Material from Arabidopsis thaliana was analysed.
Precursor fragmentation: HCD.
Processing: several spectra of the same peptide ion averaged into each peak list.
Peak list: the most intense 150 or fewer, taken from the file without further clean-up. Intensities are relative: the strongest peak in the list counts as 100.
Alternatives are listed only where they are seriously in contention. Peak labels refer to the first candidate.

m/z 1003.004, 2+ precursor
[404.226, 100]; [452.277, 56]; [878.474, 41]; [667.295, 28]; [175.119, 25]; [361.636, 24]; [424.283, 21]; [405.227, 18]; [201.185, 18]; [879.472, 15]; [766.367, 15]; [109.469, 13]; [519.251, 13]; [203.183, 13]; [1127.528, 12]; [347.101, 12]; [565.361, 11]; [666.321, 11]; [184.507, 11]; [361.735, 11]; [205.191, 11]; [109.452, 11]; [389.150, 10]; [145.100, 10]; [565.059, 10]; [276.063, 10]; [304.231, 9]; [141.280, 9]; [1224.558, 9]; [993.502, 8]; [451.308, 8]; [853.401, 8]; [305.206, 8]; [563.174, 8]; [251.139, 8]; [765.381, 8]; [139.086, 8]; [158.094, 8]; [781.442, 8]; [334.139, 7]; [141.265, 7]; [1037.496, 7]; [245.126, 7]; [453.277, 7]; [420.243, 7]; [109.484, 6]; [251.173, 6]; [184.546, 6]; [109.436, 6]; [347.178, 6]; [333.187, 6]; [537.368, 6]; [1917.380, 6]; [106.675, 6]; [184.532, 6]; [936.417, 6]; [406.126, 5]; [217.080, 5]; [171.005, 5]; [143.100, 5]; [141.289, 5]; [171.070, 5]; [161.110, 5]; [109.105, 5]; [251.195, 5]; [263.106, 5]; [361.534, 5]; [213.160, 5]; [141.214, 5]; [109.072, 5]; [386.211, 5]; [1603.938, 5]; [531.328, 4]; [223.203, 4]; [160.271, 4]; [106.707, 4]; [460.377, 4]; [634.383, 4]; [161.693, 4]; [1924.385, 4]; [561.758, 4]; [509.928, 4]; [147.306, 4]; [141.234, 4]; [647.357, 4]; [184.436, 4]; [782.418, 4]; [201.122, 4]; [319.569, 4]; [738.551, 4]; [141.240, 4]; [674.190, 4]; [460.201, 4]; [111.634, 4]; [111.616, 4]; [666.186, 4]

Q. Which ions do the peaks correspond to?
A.
m/z 175.119: y1 +R
m/z 333.187: y3 +AS
m/z 404.226: y4 +A
m/z 519.251: y5 +D
m/z 666.321: y6 +F
m/z 765.381: y7 +V
m/z 878.474: y8 +L
m/z 993.502: y9 +D
m/z 1224.558: y11 +AC[Carbamidomethyl]
m/z 452.277: b1 +[iTRAQ8plex]-F
m/z 565.361: b2 +L
m/z 781.442: b4 +SE
m/z 1127.528: b7 +AC[Carbamidomethyl]D
m/z 158.094: y1-17
m/z 245.126: y2-17
m/z 386.211: y4-18
m/z 634.383: b3-18
m/z 424.283: a1
m/z 537.368: a2
m/z 201.122: internal LS
m/z 213.160: internal LV
m/z 217.080: internal SE
m/z 263.106: internal FD
m/z 276.063: internal C[Carbamidomethyl]D
m/z 334.139: internal FDA
m/z 347.101: internal AC[Carbamidomethyl]D
m/z 389.150: internal C[Carbamidomethyl]DL
m/z 405.227: y4 M+1
m/z 453.277: b1 M+1
m/z 879.472: y8 M+1

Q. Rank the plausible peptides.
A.
#1 [iTRAQ8plex]-FLSEAC[Carbamidomethyl]DLVFDAASR | 99%

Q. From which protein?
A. Small ribosomal subunit protein uS2c (rps2, P56797), residues 53 to 67.

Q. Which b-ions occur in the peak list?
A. b1, b2, b4 and b7.

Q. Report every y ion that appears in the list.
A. y1, y3, y4, y5, y6, y7, y8, y9 and y11.